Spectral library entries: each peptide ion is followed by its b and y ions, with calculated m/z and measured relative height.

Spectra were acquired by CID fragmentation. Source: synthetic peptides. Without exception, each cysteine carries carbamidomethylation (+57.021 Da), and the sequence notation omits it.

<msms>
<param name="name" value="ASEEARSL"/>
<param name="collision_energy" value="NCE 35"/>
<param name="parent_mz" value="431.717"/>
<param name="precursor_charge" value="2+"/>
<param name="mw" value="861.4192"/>
<mz_values>132.102 159.076 219.134 288.119 322.654 352.682 366.170 375.235 396.198 417.162 446.272 488.199 575.315 644.300 704.357 731.332 791.389</mz_values>
<intensity_values>700 3100 3501 1300 300 8598 1899 5497 4199 4499 8700 1600 9501 3899 9999 2300 700</intensity_values>
<label>"y1" "b2" "y2" "b3" "b6^2" "y6^2" "b7^2" "y3" "y7^2" "b4" "y4" "b5" "y5" "b6" "y6" "b7" "y7"</label>
</msms>

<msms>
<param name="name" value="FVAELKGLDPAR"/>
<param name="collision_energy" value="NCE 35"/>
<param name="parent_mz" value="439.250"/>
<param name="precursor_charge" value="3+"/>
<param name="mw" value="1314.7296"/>
<mz_values>175.119 246.156 247.144 318.181 343.209 344.705 378.722 429.758 458.236 487.271 499.785 535.304 535.798 560.308 584.838 628.341</mz_values>
<intensity_values>100 100 1400 200 700 200 100 400 100 400 600 9999 7900 100 300 300</intensity_values>
<label>"y1" "y2" "b2" "b3" "y3" "b6^2" "y7^2" "b8^2" "y4" "b9^2" "y9^2" "y10^2" "b10^2" "b5" "y11^2" "y6"</label>
</msms>

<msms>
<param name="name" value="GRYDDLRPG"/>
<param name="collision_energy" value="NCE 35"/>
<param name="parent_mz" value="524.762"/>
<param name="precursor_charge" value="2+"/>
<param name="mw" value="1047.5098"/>
<mz_values>173.092 214.130 377.193 438.720 442.277 487.246 492.220 496.251 557.304 607.247 672.331 720.331 835.394</mz_values>
<intensity_values>200 200 100 2600 8500 1000 1100 800 600 9999 200 200 400</intensity_values>
<label>"y2" "b2" "b3" "b7^2" "y4" "b8^2" "b4" "y8^2" "y5" "b5" "y6" "b6" "y7"</label>
</msms>

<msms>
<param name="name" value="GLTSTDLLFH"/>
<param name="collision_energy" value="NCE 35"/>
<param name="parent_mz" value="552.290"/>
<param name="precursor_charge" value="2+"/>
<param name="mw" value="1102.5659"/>
<mz_values>171.113 272.160 359.193 416.229 460.240 467.237 523.779 529.313 575.267 644.340 688.351 745.388 832.420 933.468</mz_values>
<intensity_values>1177 2353 588 3530 1177 8822 9999 5883 588 3530 1765 4118 5292 5883</intensity_values>
<label>"b2" "b3" "b4" "y3" "b5" "y8^2" "y9^2" "y4" "b6" "y5" "b7" "y6" "y7" "y8"</label>
</msms>

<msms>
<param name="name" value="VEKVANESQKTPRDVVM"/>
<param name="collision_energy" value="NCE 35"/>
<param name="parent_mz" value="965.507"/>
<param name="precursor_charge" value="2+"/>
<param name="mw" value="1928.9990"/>
<mz_values>357.213 456.282 527.319 641.362 702.351 716.376 734.399 737.870 770.404 787.404 791.913 817.424 841.447 851.451 857.436 890.981 945.519 985.495 1073.577 1113.590 1160.609 1214.638 1289.652 1403.695 1474.732 1573.800</mz_values>
<intensity_values>200 1400 600 500 300 8100 600 300 900 1700 3899 6098 4299 5600 400 9999 1899 900 800 3601 3300 2300 1200 1800 2500 500</intensity_values>
<label>"b3" "b4" "b5" "b6" "y12^2" "y6" "b13^2" "y13^2" "b7" "y14^2" "b14^2" "y7" "b15^2" "y15^2" "b8" "b16^2" "y8" "b9" "y9" "b10" "y10" "b11" "y11" "y12" "y13" "y14"</label>
</msms>

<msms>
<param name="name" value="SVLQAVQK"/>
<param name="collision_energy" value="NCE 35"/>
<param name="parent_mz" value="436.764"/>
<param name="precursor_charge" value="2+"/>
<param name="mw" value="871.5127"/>
<mz_values>147.113 187.108 275.171 300.192 343.713 374.240 428.250 445.277 499.287 573.336 598.356 686.420 726.414</mz_values>
<intensity_values>500 3000 400 800 4099 400 1400 1100 400 2199 700 9999 1200</intensity_values>
<label>"y1" "b2" "y2" "b3" "y6^2" "y3" "b4" "y4" "b5" "y5" "b6" "y6" "b7"</label>
</msms>

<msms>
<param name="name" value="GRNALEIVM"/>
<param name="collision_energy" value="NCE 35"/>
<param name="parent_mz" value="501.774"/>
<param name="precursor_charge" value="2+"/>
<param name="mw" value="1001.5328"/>
<mz_values>150.058 249.127 362.211 377.714 427.248 473.263 491.253 512.294 641.337 754.421 853.489</mz_values>
<intensity_values>500 1000 300 900 9999 200 300 300 600 2199 2400</intensity_values>
<label>"y1" "y2" "y3" "b7^2" "b8^2" "y8^2" "y4" "b5" "b6" "b7" "b8"</label>
</msms>

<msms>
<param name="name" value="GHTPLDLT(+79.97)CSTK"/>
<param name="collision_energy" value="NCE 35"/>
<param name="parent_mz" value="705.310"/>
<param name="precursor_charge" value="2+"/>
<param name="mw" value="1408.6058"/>
<mz_values>296.135 335.193 393.188 495.223 506.272 509.220 538.218 557.746 608.270 621.299 632.257 676.237 676.799 734.383 789.321 904.348 915.397 1017.432 1075.428 1114.485 1162.460 1215.533 1263.508</mz_values>
<intensity_values>3899 400 100 1400 500 200 200 200 900 1300 400 800 800 400 1100 700 300 1500 200 9999 100 1700 100</intensity_values>
<label>"b3" "y3" "b4" "y4" "b5" "y8^2" "b9^2" "y9^2" "y10^2" "b6" "b11^2" "y5" "y11^2" "b7" "y6" "y7" "b8" "y8" "b9" "y9" "b10" "y10" "b11"</label>
</msms>

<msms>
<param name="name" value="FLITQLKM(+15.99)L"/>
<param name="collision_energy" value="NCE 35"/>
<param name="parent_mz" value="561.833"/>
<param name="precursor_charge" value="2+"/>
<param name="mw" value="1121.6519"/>
<mz_values>261.160 279.137 374.244 375.215 407.232 422.768 431.757 475.292 488.299 496.286 520.316 603.350 648.375 716.434 749.423 844.529 862.507 975.591 991.565</mz_values>
<intensity_values>7699 3899 2400 400 3401 1000 1700 1300 1400 9398 3701 1700 2300 4299 9999 6601 9398 300 1999</intensity_values>
<label>"b2" "y2" "b3" "y6^2" "y3" "b7^2" "y7^2" "b4" "y8^2" "b8^2" "y4" "b5" "y5" "b6" "y6" "b7" "y7" "y8" "b8"</label>
</msms>

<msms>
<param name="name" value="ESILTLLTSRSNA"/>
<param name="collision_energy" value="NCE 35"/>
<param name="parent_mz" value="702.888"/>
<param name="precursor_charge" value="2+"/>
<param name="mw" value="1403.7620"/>
<mz_values>291.130 330.166 431.243 443.250 447.231 534.263 538.309 544.298 557.827 594.851 601.343 635.311 638.367 657.382 658.364 748.395 770.466 861.479 871.513 958.546 962.527 1075.611 1114.647 1201.679</mz_values>
<intensity_values>2059 882 588 882 5000 6469 588 882 3530 1177 4411 9115 1765 2646 9999 6762 2942 2942 2059 882 3530 1177 7939 2942</intensity_values>
<label>"y3" "b3" "y8^2" "b4" "y4" "y5" "y10^2" "b5" "b10^2" "y11^2" "b11^2" "y6" "y12^2" "b6" "b12^2" "y7" "b7" "y8" "b8" "b9" "y9" "y10" "b10" "b11"</label>
</msms>